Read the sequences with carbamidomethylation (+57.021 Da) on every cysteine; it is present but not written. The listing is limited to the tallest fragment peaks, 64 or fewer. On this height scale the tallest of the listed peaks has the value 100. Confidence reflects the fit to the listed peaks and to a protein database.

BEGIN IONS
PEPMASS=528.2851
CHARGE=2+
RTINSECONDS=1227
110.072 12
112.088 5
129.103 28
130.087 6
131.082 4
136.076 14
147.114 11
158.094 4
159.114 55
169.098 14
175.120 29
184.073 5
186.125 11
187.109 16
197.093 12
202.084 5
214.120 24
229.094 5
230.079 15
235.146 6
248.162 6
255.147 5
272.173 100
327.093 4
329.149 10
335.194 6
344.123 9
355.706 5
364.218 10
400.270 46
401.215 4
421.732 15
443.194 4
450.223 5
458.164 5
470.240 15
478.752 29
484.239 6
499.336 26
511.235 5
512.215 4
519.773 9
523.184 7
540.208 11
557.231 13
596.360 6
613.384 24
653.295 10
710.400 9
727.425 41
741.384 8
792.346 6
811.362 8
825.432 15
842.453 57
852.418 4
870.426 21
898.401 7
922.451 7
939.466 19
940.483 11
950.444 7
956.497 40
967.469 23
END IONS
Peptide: VNDNNVKPR 99%
PTMs: none
Theoretical neutral mass: 1054.5520 Da
Precursor mass error: +3.5 ppm
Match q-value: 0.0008
Stretches of unproven order: none
Annotation:
272.17 → y2
842.45 → y7
400.27 → y3
727.43 → y6
956.50 → y8
175.12 → y1
478.75 → y8^2
499.34 → y4
613.38 → y5
214.12 → b2
939.47 → y8-17
825.43 → y7-17
421.73 → y7^2
470.24 → y8-17^2
230.08 → internal-ND
557.23 → b5
197.09 → b2-17
540.21 → b5-17
186.13 → a2
329.15 → b3
364.22 → y6^2
519.77 → p-17^2
710.40 → y6-17
344.12 → internal-NDN
596.36 → y5-17
112.09 → imm R-17
458.16 → internal-NDNN
255.15 → y2-17
355.71 → y6-17^2
229.09 → internal-NN
202.08 → internal-ND-28
443.19 → b4
158.09 → y1-17

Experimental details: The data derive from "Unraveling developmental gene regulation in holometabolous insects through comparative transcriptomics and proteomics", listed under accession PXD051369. The sample comes from Bombyx mori. Recorded for this sample: material: whole animal; time: egg, freshly laid (white); stage: egg. Proteolytic enzyme: trypsin. The instrument in this experiment was Orbitrap Exploris 480; ions were fragmented by HCD.